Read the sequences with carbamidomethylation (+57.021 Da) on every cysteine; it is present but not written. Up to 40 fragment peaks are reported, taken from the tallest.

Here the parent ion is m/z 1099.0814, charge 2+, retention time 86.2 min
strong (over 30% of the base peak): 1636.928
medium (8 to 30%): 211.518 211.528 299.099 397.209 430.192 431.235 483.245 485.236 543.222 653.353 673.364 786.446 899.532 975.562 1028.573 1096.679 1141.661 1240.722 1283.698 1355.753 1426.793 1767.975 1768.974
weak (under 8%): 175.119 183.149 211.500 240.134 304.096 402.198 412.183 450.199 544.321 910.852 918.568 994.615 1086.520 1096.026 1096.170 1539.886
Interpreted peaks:
y(1) +R	175.119
y(4) +AQG	431.235
y(5) +I	544.321
y(6) +E	673.364
y(7) +I	786.446
y(8) +L	899.532
y(9) +E	1028.573
y(10) +L	1141.661
y(11) +V	1240.722
y(12) +D	1355.753
y(13) +A	1426.793
y(14) +I	1539.886
y(15) +P	1636.928
y(16) +M	1767.975
b(5)	430.192
b(4)-H2O	299.099
b(5)-H2O	412.183
b(6)-H2O	543.222
a(5)	402.198
PIAD internal	397.209
y(16) 13C	1768.974
Putative peptide: GDGSIMPIADVLELIEIAQGR
Match confidence: 0.99
Formula: C95H161N25O32S; Error: +1.0 ppm; Intensity explained: 71%; Backbone bonds with an ion: 14 of 20; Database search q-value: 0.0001; Protein match: histidine kinase (slr0322, Q55527); Location: 755-775; Observed mass: 2196.148 Da; Order not fixed by the main ion series: G1-I5, A18-G20

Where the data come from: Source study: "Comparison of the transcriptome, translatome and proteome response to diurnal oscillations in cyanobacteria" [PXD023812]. The material is from Synechocystis sp. PCC 6803 substr. GT-I. Experimental condition: strain: PCC 6803 substrain GT-I; material: cells; medium: BG-11; setting: turbidostat photobioreactor, artificial day-night light regime, 7% CO2. Proteolysis: trypsin. How were the spectra acquired? On Q Exactive HF, using HCD.